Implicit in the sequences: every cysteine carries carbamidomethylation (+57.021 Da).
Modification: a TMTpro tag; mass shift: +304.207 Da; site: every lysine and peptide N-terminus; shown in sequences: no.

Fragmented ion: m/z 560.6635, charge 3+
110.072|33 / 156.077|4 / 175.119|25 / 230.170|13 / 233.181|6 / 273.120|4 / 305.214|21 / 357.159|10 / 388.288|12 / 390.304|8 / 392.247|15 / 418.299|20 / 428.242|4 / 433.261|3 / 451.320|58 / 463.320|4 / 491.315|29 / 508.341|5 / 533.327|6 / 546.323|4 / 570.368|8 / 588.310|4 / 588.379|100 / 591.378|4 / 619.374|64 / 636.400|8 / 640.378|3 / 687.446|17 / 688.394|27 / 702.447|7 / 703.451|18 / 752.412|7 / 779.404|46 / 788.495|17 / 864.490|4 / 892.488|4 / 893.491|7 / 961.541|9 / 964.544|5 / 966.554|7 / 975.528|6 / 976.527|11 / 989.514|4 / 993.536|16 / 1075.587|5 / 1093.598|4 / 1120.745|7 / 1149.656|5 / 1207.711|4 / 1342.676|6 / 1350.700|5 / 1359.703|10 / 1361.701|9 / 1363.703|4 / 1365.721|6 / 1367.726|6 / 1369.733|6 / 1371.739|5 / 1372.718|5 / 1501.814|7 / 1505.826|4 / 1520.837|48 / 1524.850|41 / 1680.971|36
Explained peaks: 451.320 [y1], 588.379 [y2], 687.446 [y3], 788.495 [y4], 392.247 [b1], 491.315 [b2], 619.374 [b3], 779.404 [b4], 892.488 [b5], 993.536 [b6], 570.368 [y2-18], 975.528 [b6-18], 1075.587 [b7-17], 463.320 [a2], 591.378 [a3], 864.490 [a5], 110.072 [immonium H], 305.214 [whole tag]
Interpretation: SVQCLTVHK
Chance of being right: 99%
Theoretical neutral mass: 1678.9686 Da
Share of listed intensity explained: 50%
Backbone bonds with an ion: 8 of 8
Source protein: WD repeat-containing protein 1 (WDR1, A0A9F3QVT1)
Position in protein: 329-337

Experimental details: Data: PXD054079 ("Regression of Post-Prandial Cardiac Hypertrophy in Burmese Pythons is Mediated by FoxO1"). Origin (species): Python bivittatus. Sample conditions: material: heart ventricle tissue; mixed: pooled feeding timepoints (TMT multiplex). Digest: trypsin. Measured on Q Exactive HF-X. Fragments with a clear isotope pattern were recalculated as singly charged ions.